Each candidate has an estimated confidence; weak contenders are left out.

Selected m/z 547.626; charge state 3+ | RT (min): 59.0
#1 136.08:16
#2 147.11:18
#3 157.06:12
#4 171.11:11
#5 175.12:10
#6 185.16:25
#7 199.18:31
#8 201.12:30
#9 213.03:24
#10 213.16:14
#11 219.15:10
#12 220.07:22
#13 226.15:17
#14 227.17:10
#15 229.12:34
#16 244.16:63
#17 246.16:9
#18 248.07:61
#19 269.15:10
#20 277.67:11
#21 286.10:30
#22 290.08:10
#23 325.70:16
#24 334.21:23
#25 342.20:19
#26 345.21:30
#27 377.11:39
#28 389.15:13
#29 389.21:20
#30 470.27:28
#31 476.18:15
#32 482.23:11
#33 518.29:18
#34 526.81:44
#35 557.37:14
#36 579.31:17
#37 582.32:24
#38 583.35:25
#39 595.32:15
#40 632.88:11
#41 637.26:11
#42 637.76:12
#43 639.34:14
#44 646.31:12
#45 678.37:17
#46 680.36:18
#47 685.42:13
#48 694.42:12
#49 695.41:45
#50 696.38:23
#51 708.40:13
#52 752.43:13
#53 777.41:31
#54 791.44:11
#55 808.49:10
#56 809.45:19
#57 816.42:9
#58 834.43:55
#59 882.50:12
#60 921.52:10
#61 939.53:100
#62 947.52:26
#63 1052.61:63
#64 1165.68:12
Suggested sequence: SC[Carbamidomethyl]EVIIGSTHVLTPK - confident
Molecular formula: C71H121N19O23S; Monoisotopic mass: 1639.8603 Da; Explained intensity: 59%; Backbone bonds with an ion: 12 of 14; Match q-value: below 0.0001; Protein: Syntaxin-binding protein 3 (STXBP3, O00186); Taxon: Homo sapiens; Precursor neutral mass: 1639.856 Da
Annotation: y1 147.11 | int(IG) 171.11 | int(VI-CO) 185.16 | int(II-CO) 199.18 | int(EV-CO) 201.12 | int(VI) 213.16 | a2 220.07 | y2-H2O 226.15 | int(II) 227.17 | int(EV) 229.12 | y2 244.16 | b2 248.07 | int(C[Carbamidomethyl]E) 290.08 | int(EVI) 342.20 | y3 345.21 | b3 377.11 | int(C[Carbamidomethyl]EV) 389.15 | y9++ 470.27 | b4 476.18 | y10-NH3++ 518.29 | y10++ 526.81 | y5 557.37 | y11++ 583.35 | y12++ 632.88 | y6 694.42 | y14++ 777.41 | y8 882.50 | y9-H2O 921.52 | y9 939.53 | y10 1052.61 | y11 1165.68

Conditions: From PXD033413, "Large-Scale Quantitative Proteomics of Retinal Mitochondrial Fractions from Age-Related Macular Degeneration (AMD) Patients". Sample organism: Homo sapiens. Sample conditions: material: retinal pigment epithelium, organelle-enriched fraction; clinical group: early AMD (Minnesota Grading System stage 2). Digestion was done with trypsin. The instrument used was Orbitrap Fusion Lumos.